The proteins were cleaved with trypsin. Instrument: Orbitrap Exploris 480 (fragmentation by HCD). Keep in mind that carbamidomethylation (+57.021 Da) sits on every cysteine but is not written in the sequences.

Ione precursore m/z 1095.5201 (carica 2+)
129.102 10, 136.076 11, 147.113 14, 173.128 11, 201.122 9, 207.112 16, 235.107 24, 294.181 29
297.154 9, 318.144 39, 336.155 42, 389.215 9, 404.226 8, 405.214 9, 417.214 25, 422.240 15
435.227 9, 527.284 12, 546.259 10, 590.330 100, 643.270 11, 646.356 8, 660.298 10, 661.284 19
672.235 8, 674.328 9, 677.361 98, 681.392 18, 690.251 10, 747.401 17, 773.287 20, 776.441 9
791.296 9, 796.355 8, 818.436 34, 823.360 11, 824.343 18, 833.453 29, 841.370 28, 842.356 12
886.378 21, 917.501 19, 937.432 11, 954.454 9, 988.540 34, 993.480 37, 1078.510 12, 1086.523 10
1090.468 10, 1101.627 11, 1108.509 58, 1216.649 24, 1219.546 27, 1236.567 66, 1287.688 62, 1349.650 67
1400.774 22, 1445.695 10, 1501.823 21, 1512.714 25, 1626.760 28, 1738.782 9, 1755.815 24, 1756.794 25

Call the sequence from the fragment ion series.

Neutral mass 2189.026 Da (precursor m/z 1095.5201, 2+).

y series, C-terminal residue first, counted from water plus a proton (19.018):
y1 147.113: +128.095 = K
y2 294.181: +147.068 = F
y3 422.240: +128.059 = Q
y5 590.330: +168.090 = a gap consistent with A + P
y6 677.361: +87.031 = S
y ion 833.453: +156.092 = a gap consistent with R, or G + V
y ion 993.480: +160.027 = C(+57.02)
y ion 1108.509: +115.029 = D
y ion 1236.567: +128.058 = Q
y ion 1349.650: +113.083 = L/I
y ion 1512.714: +163.064 = Y
y ion 1626.760: +114.046 = N
Going from the last y ion to the whole peptide (MH+): 563.27 = residues left unassigned

b series | from N-terminus | start H+ (1.007):
b2 235.107: +234.100 = a gap consistent with A + Y, or F + S, or H + P
b3 336.155: +101.048 = T
b4 435.227: +99.072 = V
b ion 841.370: +406.143 = residues left unassigned
b ion 954.454: +113.084 = L/I

Joining the ladders at b 435.227 and y 1626.760: 129.05 = E

Result: <234.100>TVENYLQDC<156.092>S<168.090>QFK, incomplete where a mass is shown. L = Leu or Ile.

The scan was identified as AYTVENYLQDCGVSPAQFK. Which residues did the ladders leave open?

Gap 234.100 -> AY (234.100)
Gap 156.092 -> GV (156.090)
Gap 168.090 -> PA (168.090)
Total: 2189.010 Da calculated, 2189.026 Da from the precursor.

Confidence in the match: 90%
What each peak is: y1-H2O (129.102) | Y immonium (136.076) | y1 (147.113) | internal TV-CO (173.128) | internal TV (201.122) | a2 (207.112) | b2 (235.107) | y2 (294.181) | internal PAQ (297.154) | b3-H2O (318.144) | b3 (336.155) | y3-H2O (404.226) | y3-NH3 (405.214) | b4-H2O (417.214) | y3 (422.240) | b4 (435.227) | b5-H2O (546.259) | y5 (590.330) | b6-H2O (660.298) | b6-NH3 (661.284) | y6 (677.361) | b7-H2O (823.360) | b7-NH3 (824.343) | y8 (833.453) | b7 (841.370) | b8-NH3 (937.432) | b8 (954.454) | y9 (993.480) | y10 (1108.509) | y11-NH3 (1219.546) | y11 (1236.567) | y12 (1349.650) | y13 (1512.714) | y14 (1626.760) | y15-NH3 (1738.782)